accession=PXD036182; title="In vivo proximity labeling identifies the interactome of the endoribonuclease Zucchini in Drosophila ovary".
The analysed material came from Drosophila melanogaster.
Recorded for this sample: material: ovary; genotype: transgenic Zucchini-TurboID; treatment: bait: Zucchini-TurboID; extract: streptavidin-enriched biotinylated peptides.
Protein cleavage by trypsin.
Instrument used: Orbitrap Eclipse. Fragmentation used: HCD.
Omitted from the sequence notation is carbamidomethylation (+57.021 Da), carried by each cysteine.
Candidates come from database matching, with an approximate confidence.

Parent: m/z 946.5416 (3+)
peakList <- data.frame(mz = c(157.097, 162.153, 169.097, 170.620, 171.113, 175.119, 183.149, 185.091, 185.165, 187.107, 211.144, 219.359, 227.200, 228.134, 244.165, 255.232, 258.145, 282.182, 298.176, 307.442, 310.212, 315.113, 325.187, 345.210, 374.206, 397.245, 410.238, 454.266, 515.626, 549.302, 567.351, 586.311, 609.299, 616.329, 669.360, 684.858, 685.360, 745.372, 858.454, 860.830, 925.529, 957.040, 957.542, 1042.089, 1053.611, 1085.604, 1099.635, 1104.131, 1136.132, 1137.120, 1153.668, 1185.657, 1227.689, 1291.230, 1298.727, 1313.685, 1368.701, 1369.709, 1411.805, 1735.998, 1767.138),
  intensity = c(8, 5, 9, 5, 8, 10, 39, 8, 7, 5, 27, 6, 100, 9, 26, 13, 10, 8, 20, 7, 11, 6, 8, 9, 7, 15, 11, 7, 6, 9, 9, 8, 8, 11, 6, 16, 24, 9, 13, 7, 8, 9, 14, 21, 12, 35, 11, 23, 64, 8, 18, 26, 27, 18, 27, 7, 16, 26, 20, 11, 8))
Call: GISPIVTSGLIM(+15.99)QLLAGAKIIEVGDTPK (confidence 99%)
Modified residues: oxidation on M12
Chemical formula: C127H221N31O39S
Monoisotopic mass: 2836.5984 Da
Precursor error: +1.6 ppm
Matched intensity: 48%
Bond coverage: 16 of 27
Precursor neutral mass: 2836.603 Da
Stretches of unproven order: G1-I2, P4-V6, G9-L10, I11-M12, Q13-L14, G17-A18, K19-I20, V23-D25, P27-K28
Assignments: 244.165 (y2+), 345.210 (y3+), 616.329 (y6+), 745.372 (y7+), 858.454 (y8+), 1099.635 (y10+), 1227.689 (y12+), 1298.727 (y13+), 1411.805 (y14+), 957.040 (y18++), 1042.089 (y20++), 1085.604 (y21++), 1136.132 (y22++), 860.830 (y25+++), 171.113 (b2+), 258.145 (b3+), 567.351 (b6+), 925.529 (b10+), 1185.657 (b12+), 1735.998 (y17-CH4SO+), 1053.611 (y21-CH4SO++), 1104.131 (y22-CH4SO++), 298.176 (ISP internal), 310.212 (PIV internal), 397.245 (SPIV internal), 957.542 (y18++ isotope)